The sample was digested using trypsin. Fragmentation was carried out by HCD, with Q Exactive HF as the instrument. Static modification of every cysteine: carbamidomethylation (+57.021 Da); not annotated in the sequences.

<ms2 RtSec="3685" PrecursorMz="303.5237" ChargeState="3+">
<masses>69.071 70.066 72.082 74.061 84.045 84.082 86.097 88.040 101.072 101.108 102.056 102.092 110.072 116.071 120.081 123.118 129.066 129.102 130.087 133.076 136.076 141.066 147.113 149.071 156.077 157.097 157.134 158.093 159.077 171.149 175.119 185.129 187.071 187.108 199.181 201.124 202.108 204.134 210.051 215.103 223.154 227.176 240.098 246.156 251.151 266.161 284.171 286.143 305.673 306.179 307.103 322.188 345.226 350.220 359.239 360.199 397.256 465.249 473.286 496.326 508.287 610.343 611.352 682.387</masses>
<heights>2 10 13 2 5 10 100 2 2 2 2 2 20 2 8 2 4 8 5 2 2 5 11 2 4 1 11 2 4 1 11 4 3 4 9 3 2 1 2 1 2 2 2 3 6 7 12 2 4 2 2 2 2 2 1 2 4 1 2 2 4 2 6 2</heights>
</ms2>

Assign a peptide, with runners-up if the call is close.
1. LLADVIHK (prob. 0.99)

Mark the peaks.
147.113: y1, 74.061: y1++, 284.171: y2, 397.256: y3, 496.326: y4, 611.352: y5, 306.179: y5++, 682.387: y6, 227.176: b2, 129.102: y1-H2O, 130.087: y1-NH3, 266.161: y2-H2O, 199.181: a2, 157.134: internal LA-CO, 159.077: internal AD-CO, 185.129: internal LA, 187.071: internal AD, 187.108: internal DV-CO, 215.103: internal DV, 223.154: internal IH-CO, 251.151: internal IH, 286.143: internal ADV, 350.220: internal VIH, 465.249: internal DVIH, 72.082: Imm-V, 84.082: Imm-K-NH3, 86.097: Imm-L/I, 88.040: Imm-D, 101.108: Imm-K, 110.072: Imm-H

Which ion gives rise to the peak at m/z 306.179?
At m/z 306.179 the ion is y5++, which denotes the last 5 residues (DVIHK), charge 2+.

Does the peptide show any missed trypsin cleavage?
There are none.

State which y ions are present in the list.
y1, y2, y3, y4, y5 and y6.